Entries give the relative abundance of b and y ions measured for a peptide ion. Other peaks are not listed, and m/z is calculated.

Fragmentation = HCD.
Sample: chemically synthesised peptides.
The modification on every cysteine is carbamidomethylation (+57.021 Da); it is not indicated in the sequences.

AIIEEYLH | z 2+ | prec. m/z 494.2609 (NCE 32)
156.077 100 y1
185.128 49 b2
269.161 43 y2
298.213 4 b3
402.200 4 y6^2+
432.224 19 y3
561.267 35 y4
690.309 64 y5
803.393 70 y6

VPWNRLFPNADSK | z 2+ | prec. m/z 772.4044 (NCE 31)
147.113 21 y1
197.128 16 b2
234.145 100 y2
349.172 21 y3
420.209 16 y4
534.252 5 y5
631.305 84 y6
653.352 11 b5
655.836 16 b11^2+
674.344 11 y11^2+
699.352 5 b12^2+
722.870 100 y12^2+
766.436 16 b6
778.373 11 y7
913.504 74 b7
1124.600 5 b9
1161.601 5 y10
1195.637 11 b10
1310.664 58 b11
1347.680 11 y11
1397.696 5 b12

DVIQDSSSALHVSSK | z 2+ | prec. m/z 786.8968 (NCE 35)
147.113 54 y1
215.103 100 b2
234.145 19 y2
321.177 48 y3
328.187 25 b3
420.245 26 y4
557.304 47 y5
571.272 6 b5
623.307 8 y12^2+
670.388 19 y6
679.849 17 y13^2+
741.425 8 y7
828.457 20 y8
915.489 24 y9
1002.521 36 y10
1117.548 52 y11
1153.548 7 b11
1245.607 22 y12

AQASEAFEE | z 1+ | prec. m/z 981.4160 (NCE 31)
200.103 100 b2
271.140 63 b3
358.172 21 b4
424.171 19 y3
487.215 31 b5
495.209 19 y4
558.252 35 b6
705.320 10 b7

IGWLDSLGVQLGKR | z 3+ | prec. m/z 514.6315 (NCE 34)
171.113 17 b2
175.119 17 y1
301.193 2 y5^2+
303.214 3 y2
350.727 3 y6^2+
357.192 24 b3
360.235 26 y3
379.238 16 y7^2+
435.780 14 y8^2+
473.319 25 y4
479.296 33 y9^2+
536.809 56 y10^2+
593.351 65 y11^2+
601.378 51 y5
672.335 4 b6
686.391 17 y12^2+
700.446 18 y6
714.902 50 y13^2+
757.468 100 y7
842.441 2 b8
870.552 22 y8
957.584 31 y9
1072.611 48 y10
1185.695 17 y11

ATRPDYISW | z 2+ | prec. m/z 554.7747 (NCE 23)
205.097 54 y1
292.129 92 y2
329.193 5 b3
405.213 3 y3
409.214 4 b7^2+
452.730 14 b8^2+
541.273 4 b5
704.336 18 b6
780.356 2 y6
817.420 100 b7
904.452 66 b8

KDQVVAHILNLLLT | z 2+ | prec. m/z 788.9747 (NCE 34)
120.066 2 y1
233.150 9 y2
244.129 6 b2
372.188 3 b3
389.714 39 b7^2+
446.256 28 b8^2+
471.256 4 b4
502.798 27 b9^2+
559.819 100 b10^2+
570.325 5 b5
616.362 62 b11^2+
641.362 10 b6
672.904 13 b12^2+
778.421 23 b7
891.505 13 b8
1004.589 8 b9
1118.632 6 b10
1231.716 7 b11
1344.800 5 b12

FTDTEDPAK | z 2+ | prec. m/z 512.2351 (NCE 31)
147.113 28 y1
218.150 7 y2
249.123 28 b2
315.203 66 y3
364.150 3 b3
430.230 11 y4
465.198 2 b4
559.272 8 y5
660.320 26 y6
709.268 3 b6
775.347 100 y7
876.395 50 y8

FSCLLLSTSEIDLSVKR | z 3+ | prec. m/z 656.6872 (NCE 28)
175.119 10 y1
235.108 21 b2
301.703 4 y5^2+
303.214 6 y2
359.216 5 y6^2+
395.138 28 b3
402.282 5 y3
415.758 6 y7^2+
480.280 2 y8^2+
489.314 16 y4
508.222 12 b4
523.796 15 y9^2+
574.320 22 y10^2+
602.398 21 y5
617.836 87 y11^2+
621.307 13 b5
674.378 100 y12^2+
717.425 37 y6
730.920 89 y13^2+
734.391 5 b6
787.462 43 y14^2+
830.509 25 y7
867.477 43 y15^2+
910.993 27 y16^2+
959.552 14 y8
1046.584 21 y9
1147.632 13 y10
1234.664 26 y11
1347.748 10 y12
1460.832 3 y13